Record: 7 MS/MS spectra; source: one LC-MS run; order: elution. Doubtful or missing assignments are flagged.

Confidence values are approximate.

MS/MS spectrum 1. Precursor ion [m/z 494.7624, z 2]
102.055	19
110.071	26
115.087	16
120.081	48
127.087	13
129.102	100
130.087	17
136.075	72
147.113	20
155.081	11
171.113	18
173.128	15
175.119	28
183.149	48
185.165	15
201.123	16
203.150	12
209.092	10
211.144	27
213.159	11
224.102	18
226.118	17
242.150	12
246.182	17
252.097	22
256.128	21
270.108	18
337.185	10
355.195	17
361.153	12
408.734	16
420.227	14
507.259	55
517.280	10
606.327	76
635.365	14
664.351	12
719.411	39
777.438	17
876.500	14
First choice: N[+0.9840]GPLVSC[+71.0371]VK
Confidence: fairly confident, 90%
Ion assignments: 129.102 is y1-H2O; 606.327 is y5; 507.259 is y4; 719.411 is y6; 252.097 is b3-H2O; 147.113 is y1; 270.108 is b3; 246.182 is y2; 130.087 is y1-NH3; 408.734 is y7^2; 420.227 is y3; 361.153 is internal VSC[+71.0371]

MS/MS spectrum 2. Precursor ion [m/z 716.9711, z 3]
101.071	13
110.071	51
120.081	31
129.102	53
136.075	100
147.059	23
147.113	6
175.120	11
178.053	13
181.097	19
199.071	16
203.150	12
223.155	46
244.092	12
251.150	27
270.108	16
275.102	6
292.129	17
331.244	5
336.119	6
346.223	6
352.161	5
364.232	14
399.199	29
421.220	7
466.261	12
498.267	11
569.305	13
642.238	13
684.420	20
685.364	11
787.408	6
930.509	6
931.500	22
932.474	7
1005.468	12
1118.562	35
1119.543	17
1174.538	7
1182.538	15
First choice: YQEDTC[+71.0371]YGDAGSAFAVHDK isolated at M+1
Confidence: fairly confident, 90%
Ion assignments: 136.075 is imm Y; 129.102 is y1-H2O; 110.071 is imm H; 120.081 is imm F; 399.199 is y3; 292.129 is b2; 101.071 is imm Q; 569.305 is y5; 244.092 is internal GDA; 498.267 is y4; 1174.538 is y12; 147.113 is y1; 787.408 is y7; 275.102 is b2-NH3; 336.119 is internal YGD; 352.161 is internal VHD

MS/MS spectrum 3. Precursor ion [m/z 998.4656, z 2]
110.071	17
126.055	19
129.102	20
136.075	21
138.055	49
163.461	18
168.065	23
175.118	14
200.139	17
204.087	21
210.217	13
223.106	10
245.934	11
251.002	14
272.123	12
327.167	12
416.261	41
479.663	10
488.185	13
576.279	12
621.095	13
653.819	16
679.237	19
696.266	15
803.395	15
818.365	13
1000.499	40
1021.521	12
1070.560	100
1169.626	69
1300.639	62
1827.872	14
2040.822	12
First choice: PSSM(+15.99)NYMVAPVTGNDAGIR
Confidence: fairly confident, 85%
Modified residues: oxidation on M4
Elemental formula: C83H134N24O29S2
Monoisotopic mass: 1994.9190 Da
Ion assignments: 1070.560 is y11; 1169.626 is y12; 416.261 is y4; 136.075 is imm Y; 679.237 is b6-NH3; 803.395 is y8; 696.266 is b6; 175.118 is y1; 272.123 is b3

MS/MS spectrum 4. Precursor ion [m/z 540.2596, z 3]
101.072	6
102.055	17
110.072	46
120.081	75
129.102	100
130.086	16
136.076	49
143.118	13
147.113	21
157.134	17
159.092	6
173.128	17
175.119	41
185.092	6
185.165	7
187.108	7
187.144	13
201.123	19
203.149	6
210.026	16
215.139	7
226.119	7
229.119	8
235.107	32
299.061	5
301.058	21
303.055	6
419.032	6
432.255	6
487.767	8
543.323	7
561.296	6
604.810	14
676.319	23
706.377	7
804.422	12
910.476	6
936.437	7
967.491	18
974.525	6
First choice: DFM(+15.99)FSGLKDETVGR isolated at M+1
Confidence: confident, 99%
Modified residues: oxidation on M3
Elemental formula: C70H108N18O24S
Monoisotopic mass: 1616.7505 Da
Ion assignments: 120.081 is imm F; 175.119 is y1; 235.107 is a2; 676.319 is y6; 102.055 is imm E; 604.810 is y11^2; 804.422 is y7; 487.767 is y9^2; 974.525 is y9; 561.296 is y5; 432.255 is y4

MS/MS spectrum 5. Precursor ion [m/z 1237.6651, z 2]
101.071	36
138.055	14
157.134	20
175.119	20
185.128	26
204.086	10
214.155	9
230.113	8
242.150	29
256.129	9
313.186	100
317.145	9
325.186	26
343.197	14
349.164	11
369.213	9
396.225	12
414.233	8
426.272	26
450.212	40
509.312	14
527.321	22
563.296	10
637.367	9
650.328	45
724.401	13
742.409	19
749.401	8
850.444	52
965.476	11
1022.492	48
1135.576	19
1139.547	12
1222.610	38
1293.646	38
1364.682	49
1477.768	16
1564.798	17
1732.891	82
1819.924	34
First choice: AIQLTQSPASLAASLGDTVSITC[+71.0371]R
Confidence: fairly confident, 90%
Ion assignments: 313.186 is b3; 1732.891 is y17; 850.444 is y7; 1364.682 is y13; 1022.492 is y9; 650.328 is y5; 450.212 is y3; 1222.610 is y11; 1293.646 is y12; 101.071 is imm Q; 1819.924 is y18; 242.150 is internal IQ; 185.128 is b2; 426.272 is b4; 325.186 is internal QLT-H2O; 527.321 is b5; 175.119 is y1; 157.134 is a2; 1135.576 is y10; 742.409 is b7; 1564.798 is y15; 1477.768 is y14; 509.312 is b5-H2O; 343.197 is internal QLT; 724.401 is b7-H2O; 965.476 is y8; 349.164 is y2; 563.296 is y4; 214.155 is internal IQ-CO; 369.213 is internal PASL; 317.145 is internal TQS; 256.129 is internal SPA; 637.367 is b6-H2O; 749.401 is y6; 230.113 is internal TQ

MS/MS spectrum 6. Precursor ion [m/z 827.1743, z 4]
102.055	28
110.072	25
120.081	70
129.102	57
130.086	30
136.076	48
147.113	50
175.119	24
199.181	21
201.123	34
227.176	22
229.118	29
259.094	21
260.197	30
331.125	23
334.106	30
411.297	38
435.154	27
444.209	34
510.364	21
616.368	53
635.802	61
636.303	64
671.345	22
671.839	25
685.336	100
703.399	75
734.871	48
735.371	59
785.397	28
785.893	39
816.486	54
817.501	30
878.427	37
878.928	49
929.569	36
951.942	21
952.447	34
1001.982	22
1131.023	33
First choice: NADWMVLSQAGNVVTGEMVEELILSGADIIK isolated at M+3
Confidence: tentative, 55%
Ion assignments: 703.399 is y7; 129.102 is y1-H2O; 816.486 is y8; 616.368 is y6; 147.113 is y1; 929.569 is y9; 260.197 is y2; 130.086 is y1-NH3; 102.055 is imm E; 331.125 is internal SGAD

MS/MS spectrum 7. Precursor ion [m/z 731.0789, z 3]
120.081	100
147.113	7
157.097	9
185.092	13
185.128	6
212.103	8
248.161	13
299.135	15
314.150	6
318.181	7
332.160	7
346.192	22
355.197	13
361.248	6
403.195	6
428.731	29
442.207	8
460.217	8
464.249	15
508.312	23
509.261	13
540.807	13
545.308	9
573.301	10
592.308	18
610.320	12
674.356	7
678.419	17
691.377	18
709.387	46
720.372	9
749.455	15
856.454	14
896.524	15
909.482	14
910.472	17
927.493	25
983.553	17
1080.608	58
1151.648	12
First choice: PNSPITVFAIAPSFAGIFLTK
Confidence: confident, 99%
Modified residues: none
Elemental formula: C106H163N23O27
Monoisotopic mass: 2190.2089 Da
Cleavage: one end was not made by the enzyme
Ion assignments: 120.081 is imm F; 1080.608 is y10; 709.387 is b7; 927.493 is b9; 508.312 is y4; 691.377 is b7-H2O; 592.308 is b6-H2O; 983.553 is y9; 910.472 is b9-NH3; 678.419 is y6; 749.455 is y7; 896.524 is y8; 299.135 is b3; 856.454 is b8; 909.482 is b9-H2O; 248.161 is y2; 540.807 is y10^2; 185.092 is internal SP; 1151.648 is y11; 610.320 is b6; 573.301 is internal PSFAGI; 157.097 is internal SP-CO; 212.103 is b2; 460.217 is internal PSFAG; 318.181 is internal VFA; 147.113 is y1; 332.160 is internal PSF; 314.150 is internal PSF-H2O; 361.248 is y3; 185.128 is internal AI; 403.195 is internal APSF

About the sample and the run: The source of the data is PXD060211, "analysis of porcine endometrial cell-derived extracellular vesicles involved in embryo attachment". The sample derives from Sus scrofa domesticus. The sample: strain: primary endometrial cells; material: extracellular vesicles from cell culture medium; medium: DMEM without fetal bovine serum. Proteolysis was carried out with trypsin. Instrument = Q Exactive.